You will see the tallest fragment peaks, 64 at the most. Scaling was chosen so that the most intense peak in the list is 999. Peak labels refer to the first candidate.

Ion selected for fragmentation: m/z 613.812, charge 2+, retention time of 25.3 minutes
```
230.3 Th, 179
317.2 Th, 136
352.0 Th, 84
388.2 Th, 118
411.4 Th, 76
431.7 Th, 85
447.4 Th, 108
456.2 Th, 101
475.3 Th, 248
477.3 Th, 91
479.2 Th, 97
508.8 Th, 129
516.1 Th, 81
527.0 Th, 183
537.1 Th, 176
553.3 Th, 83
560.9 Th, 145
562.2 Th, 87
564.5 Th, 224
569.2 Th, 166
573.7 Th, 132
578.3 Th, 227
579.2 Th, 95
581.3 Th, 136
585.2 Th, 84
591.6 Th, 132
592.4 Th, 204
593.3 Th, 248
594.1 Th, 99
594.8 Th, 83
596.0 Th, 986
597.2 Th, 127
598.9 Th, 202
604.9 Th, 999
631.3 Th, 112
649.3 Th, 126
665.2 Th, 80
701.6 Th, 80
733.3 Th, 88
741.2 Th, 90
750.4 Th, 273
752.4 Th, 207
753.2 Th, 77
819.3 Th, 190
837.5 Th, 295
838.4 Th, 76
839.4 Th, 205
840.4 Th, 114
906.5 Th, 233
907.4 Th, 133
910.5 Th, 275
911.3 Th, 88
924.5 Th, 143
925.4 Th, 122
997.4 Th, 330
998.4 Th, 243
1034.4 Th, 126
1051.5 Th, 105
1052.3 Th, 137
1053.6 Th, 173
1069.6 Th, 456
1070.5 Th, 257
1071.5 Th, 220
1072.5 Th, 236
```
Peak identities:
y4	477.3
y5	578.3
y6	665.2
y7	752.4
y8	839.4
y9	910.5
b1	317.2
b2	388.2
b3	475.3
b4	562.2
b5	649.3
b6	750.4
b7	837.5
b8	924.5
y8-H2O 2+	411.4
b5-H2O	631.3
b8-H2O	906.5
a3	447.4
precursor-H2O 2+	604.9
y5 isotope	579.2
y7 isotope	753.2
b7 isotope	838.4
y8 isotope	840.4
b8-H2O isotope	907.4
Likeliest peptide: [TMT6plex]-SASSSTSSQR
Certainty: 0.99
PTMs: a TMT 6/10/11-plex tag on the N-terminus | Molecular formula: C44[13C]4H84N15[15N]O21 | Calculated mass: 1225.6101 Da | Share of listed intensity explained: 39% | Bond coverage: 8 of 9 | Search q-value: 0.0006 | From protein: Oxysterol-binding protein-related protein 6 (OSBPL6, Q9BZF3) | Location: 21-30 | Protein's organism: Homo sapiens | Observed mass: 1225.609 Da | Order taken from the database: Q9-R10

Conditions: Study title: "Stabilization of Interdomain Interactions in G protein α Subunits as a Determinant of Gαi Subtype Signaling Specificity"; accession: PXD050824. Derived from Homo sapiens. The protein sample was treated with trypsin for digestion. Measured on Orbitrap Fusion (CID). The fragment scans are low resolution (about ±0.5 m/z).